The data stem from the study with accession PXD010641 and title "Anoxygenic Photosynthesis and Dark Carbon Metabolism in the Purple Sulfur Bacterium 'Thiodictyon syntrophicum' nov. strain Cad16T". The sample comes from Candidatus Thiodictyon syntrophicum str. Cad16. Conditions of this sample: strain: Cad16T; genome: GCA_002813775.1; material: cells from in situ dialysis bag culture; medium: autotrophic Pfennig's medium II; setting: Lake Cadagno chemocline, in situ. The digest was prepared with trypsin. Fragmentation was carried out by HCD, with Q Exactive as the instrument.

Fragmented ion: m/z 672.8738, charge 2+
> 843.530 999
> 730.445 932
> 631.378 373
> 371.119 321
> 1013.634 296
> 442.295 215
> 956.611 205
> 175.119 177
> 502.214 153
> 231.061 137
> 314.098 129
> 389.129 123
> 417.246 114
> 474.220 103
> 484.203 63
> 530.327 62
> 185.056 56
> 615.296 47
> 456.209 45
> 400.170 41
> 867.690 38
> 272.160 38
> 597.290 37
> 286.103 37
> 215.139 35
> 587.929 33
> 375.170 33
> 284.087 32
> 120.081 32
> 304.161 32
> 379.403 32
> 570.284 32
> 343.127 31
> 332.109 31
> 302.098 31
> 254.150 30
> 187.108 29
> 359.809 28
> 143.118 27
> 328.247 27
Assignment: DDTGLIVTLLER 99%
Mods: none
Formula: C58H101N15O21
Theoretical neutral mass: 1343.7296 Da
Precursor error: +2.5 ppm
Matched intensity: 85%
Bonds covered: 10 of 11
Source protein: Uncharacterized protein (THSYN_09525, A0A2K8U6X7)
Position in protein: 8-19
Taxon: Candidatus Thiodictyon
Ions assigned: 175.119 y_1+, 215.139 internal-TL, 231.061 b_2+, 254.150 internal-TGL-H2O, 272.160 internal-TGL, 304.161 y_2+, 314.098 b_3-H2O+, 332.109 b_3+, 371.119 b_4-H2O+, 389.129 b_4+, 417.246 y_3+, 474.220 a_5+, 484.203 b_5-H2O+, 502.214 b_5+, 530.327 y_4+, 597.290 b_6-H2O+, 615.296 b_6+, 631.378 y_5+, 730.445 y_6+, 843.530 y_7+, 956.611 y_8+, 1013.634 y_9+